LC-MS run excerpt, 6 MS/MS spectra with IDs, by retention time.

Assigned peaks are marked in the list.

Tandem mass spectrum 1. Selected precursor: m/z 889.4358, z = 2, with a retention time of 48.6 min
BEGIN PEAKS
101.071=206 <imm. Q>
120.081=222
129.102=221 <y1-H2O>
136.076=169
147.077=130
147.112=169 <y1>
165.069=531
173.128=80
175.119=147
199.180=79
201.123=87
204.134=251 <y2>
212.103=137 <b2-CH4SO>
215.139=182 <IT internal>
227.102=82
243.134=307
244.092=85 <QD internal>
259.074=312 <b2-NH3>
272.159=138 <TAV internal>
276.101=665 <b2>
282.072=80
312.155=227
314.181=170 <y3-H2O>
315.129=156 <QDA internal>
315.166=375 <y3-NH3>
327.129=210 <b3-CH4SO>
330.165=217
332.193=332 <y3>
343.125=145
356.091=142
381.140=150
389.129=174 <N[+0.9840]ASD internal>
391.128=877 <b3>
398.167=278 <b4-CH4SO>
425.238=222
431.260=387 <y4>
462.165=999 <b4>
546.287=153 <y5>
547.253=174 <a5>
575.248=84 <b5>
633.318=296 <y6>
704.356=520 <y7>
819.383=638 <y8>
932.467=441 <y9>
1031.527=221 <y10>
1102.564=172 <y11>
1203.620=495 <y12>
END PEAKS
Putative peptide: M[+15.9949]QDAITAVIN[+0.9840]ASDVQGK [99%]
Modified residues: oxidation on M1 and deamidation on N10
Calculated monoisotopic mass: 1776.8564 Da
Cleavages seen: 15 of 16
Order not fixed by the main ion series: M1-Q2

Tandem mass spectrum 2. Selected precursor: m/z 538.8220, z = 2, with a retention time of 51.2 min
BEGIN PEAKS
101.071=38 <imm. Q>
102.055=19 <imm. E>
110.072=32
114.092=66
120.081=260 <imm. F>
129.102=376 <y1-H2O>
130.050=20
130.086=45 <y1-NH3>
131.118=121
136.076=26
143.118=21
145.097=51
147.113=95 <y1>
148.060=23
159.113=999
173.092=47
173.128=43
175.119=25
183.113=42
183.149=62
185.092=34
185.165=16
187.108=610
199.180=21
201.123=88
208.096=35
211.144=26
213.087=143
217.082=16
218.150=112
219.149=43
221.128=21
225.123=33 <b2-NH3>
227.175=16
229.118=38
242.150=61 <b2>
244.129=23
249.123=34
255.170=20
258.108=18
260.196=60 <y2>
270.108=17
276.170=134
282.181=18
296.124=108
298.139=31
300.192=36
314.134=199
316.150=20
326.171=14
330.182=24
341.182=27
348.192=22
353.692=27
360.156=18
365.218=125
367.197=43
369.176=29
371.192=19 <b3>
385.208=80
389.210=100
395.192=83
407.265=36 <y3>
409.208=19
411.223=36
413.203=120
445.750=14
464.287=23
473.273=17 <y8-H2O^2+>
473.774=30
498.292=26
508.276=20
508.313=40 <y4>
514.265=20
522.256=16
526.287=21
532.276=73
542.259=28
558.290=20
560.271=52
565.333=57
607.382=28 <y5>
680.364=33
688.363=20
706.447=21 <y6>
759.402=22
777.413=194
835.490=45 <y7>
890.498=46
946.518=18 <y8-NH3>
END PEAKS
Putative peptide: LQEVVTFLK [90%]
Modified residues: none
Calculated monoisotopic mass: 1075.6277 Da
Cleavages seen: 7 of 8
Peptide ends: one end was not made by the enzyme
Order not fixed by the main ion series: L1-Q2

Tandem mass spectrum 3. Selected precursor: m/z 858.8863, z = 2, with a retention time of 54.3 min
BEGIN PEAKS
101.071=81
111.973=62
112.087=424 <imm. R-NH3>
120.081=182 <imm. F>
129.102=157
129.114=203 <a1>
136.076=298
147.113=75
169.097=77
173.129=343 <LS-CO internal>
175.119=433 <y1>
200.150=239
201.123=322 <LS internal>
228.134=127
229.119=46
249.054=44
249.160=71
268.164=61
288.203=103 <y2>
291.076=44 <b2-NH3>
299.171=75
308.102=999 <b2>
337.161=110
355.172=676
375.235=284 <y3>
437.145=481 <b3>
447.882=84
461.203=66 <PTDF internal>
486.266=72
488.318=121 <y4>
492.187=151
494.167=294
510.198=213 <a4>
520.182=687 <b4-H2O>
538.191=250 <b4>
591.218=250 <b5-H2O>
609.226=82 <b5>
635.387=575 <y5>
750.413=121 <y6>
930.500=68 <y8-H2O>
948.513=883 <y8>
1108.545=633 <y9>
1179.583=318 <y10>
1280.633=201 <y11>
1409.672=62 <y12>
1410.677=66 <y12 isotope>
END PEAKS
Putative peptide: RC[+47.9847]ETAC[+57.0215]PTDFLSIR [85%]; alternatively none of these [15%]
Modified residues: trioxidation on C2 and carbamidomethylation on C6
Calculated monoisotopic mass: 1715.7607 Da
Cleavages seen: 11 of 13
Order not fixed by the main ion series: R1-C2, P7-T8

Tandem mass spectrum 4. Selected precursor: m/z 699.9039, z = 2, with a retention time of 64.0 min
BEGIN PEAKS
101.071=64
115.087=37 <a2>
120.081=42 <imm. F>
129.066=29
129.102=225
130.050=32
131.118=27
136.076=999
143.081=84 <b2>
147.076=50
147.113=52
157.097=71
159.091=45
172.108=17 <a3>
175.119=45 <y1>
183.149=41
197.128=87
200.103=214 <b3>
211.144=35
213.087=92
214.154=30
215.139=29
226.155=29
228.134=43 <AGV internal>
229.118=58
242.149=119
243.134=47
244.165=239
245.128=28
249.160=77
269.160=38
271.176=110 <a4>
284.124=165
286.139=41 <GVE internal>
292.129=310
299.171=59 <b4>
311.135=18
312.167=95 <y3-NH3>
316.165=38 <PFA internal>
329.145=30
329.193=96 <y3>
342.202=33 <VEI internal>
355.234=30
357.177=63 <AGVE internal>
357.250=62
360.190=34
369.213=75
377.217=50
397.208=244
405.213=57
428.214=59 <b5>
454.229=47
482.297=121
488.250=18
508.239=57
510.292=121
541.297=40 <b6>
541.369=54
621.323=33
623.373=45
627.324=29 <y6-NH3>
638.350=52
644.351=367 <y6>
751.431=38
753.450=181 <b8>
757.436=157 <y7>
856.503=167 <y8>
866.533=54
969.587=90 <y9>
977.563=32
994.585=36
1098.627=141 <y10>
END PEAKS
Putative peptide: AAGVEIVLPFAPGR selected as M+2 [99%]
Modified residues: none
Calculated monoisotopic mass: 1395.7874 Da
Cleavages seen: 9 of 13
Order not fixed by the main ion series: P9-A11, P12-G13

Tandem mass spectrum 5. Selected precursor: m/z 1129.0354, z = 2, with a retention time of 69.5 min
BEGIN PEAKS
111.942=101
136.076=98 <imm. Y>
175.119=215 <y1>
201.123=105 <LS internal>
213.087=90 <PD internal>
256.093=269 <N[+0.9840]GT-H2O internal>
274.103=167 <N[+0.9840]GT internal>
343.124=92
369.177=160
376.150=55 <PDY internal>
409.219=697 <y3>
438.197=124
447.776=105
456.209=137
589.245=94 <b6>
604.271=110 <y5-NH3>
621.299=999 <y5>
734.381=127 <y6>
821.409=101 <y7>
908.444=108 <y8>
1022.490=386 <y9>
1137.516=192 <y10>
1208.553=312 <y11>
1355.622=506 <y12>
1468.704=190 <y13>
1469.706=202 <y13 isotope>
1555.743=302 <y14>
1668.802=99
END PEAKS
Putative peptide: SDIN[+0.9840]GTLSIFADNSSIPDYAR [90%]
Modified residues: deamidation on N4
Calculated monoisotopic mass: 2256.0546 Da
Cleavages seen: 13 of 20
Order not fixed by the main ion series: S1-T6, P17-D18, Y19-A20

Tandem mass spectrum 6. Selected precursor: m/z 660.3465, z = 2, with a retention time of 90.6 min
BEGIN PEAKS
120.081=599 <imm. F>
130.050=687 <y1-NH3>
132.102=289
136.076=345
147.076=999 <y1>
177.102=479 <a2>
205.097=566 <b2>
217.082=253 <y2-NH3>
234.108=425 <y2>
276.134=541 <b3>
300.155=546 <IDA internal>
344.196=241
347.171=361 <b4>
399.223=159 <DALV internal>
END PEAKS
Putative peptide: GFAALIDALVDSQ [90%]
Modified residues: none
Calculated monoisotopic mass: 1318.6769 Da
Cleavages seen: 5 of 12
Peptide ends: one end was not made by the enzyme
Order not fixed by the main ion series: G1-F2, L5-D11

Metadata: Sample from Synechococcus elongatus PCC 7942 = FACHB-805. Experimental condition: strain: PCC 7942; material: isolated thylakoid membranes; genotype: wild type; medium: BG11; treatment: growth light (40 µmol photons m-2 s-1); time: 14 days. Digestion of the proteins employed trypsin. MS used: Q Exactive.